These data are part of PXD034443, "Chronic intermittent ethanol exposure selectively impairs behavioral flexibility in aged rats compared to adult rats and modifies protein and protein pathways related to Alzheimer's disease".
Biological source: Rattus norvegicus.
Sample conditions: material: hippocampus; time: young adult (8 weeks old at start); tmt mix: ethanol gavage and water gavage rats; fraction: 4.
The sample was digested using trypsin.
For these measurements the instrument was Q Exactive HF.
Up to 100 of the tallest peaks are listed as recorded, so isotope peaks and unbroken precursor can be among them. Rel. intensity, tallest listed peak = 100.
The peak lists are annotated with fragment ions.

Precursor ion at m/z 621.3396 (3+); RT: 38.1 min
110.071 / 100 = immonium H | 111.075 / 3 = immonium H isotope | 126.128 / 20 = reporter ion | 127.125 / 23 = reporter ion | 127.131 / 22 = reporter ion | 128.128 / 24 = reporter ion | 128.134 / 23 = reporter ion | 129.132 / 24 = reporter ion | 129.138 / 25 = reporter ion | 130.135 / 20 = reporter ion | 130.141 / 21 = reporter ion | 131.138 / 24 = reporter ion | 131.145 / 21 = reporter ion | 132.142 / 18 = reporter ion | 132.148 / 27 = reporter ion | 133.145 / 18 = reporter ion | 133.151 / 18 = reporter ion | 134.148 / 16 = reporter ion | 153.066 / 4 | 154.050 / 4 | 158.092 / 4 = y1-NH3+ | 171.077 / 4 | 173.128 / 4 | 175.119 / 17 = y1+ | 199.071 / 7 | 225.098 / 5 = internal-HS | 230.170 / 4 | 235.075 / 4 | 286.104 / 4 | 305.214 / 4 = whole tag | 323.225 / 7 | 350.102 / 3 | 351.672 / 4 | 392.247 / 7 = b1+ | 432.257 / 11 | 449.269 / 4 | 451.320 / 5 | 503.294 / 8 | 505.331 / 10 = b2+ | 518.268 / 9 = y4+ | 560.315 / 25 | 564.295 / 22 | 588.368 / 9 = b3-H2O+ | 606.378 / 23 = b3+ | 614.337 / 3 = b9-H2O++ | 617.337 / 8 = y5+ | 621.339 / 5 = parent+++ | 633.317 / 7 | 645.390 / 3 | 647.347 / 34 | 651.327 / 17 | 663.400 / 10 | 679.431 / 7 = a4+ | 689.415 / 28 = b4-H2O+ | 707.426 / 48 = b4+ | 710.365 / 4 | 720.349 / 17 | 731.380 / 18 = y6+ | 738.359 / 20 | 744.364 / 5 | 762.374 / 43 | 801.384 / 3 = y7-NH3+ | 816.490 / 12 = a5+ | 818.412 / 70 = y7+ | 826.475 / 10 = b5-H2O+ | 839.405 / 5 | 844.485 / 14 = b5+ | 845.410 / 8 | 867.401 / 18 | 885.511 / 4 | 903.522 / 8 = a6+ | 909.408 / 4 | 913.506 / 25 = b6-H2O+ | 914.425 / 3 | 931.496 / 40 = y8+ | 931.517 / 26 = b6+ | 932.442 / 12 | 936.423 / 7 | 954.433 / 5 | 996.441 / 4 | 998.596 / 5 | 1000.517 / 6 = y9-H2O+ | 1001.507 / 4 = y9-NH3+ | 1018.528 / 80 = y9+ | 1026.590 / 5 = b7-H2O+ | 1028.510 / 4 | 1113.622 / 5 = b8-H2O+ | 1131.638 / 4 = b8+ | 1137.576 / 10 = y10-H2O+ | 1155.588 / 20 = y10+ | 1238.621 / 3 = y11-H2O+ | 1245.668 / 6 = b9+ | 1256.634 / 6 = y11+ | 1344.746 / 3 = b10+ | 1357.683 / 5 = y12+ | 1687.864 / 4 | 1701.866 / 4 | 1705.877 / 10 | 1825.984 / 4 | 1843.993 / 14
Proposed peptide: [TMTpro]-SLTTHSISNVQQSR (prob. 0.99)
Calculated mass: 1860.9978 Da
Error: -0.5 ppm
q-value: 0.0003